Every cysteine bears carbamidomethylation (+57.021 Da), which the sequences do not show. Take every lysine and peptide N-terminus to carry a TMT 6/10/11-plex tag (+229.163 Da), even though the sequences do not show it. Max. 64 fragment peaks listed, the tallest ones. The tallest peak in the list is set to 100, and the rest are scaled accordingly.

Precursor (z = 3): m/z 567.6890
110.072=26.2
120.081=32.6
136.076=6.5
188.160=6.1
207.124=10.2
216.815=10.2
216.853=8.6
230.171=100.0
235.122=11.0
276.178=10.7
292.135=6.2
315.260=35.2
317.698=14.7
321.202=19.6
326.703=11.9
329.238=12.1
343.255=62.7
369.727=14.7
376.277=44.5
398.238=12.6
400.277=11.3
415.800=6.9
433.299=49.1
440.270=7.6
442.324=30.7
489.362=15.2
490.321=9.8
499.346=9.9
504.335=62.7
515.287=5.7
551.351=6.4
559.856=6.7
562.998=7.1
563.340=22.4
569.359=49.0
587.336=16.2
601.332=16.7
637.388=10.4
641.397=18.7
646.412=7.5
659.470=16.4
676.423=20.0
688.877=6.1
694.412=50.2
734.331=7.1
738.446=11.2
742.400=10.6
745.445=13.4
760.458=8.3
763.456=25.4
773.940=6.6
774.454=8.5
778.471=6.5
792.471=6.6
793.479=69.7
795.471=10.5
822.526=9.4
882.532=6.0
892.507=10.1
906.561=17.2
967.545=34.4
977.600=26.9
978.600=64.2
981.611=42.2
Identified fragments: y1+ 376.277, y2+ 489.362, y4+ 659.470, y5+ 822.526, b3+ 551.351, b3++ 276.178, b4++ 326.703, b6++ 440.270, b4-H2O++ 317.698, H immonium 110.072, Y immonium 136.076, tag ion 230.171
ID: ALHTVQYGLLK (prob. 85%)
Elemental formula: C74[13C]8H135N17[15N]2O19
Calculated monoisotopic mass: 1700.0391 Da
Mass error: +3.6 ppm
From protein: Nucleoporin NUP188 (Nup188, F1LRC6)
Location: 1551-1561
Stretches of unproven order: A1-H3, V5-Q6, G8-L9

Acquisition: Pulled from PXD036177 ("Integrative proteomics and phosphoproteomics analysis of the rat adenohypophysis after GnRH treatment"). Sample from Rattus norvegicus. The sample: material: adenohypophysis; multiplexed conditions: negative control and GnRH (gonadorelin) treated. Proteins were cut into peptides with trypsin. These are HCD spectra acquired on Q Exactive HF.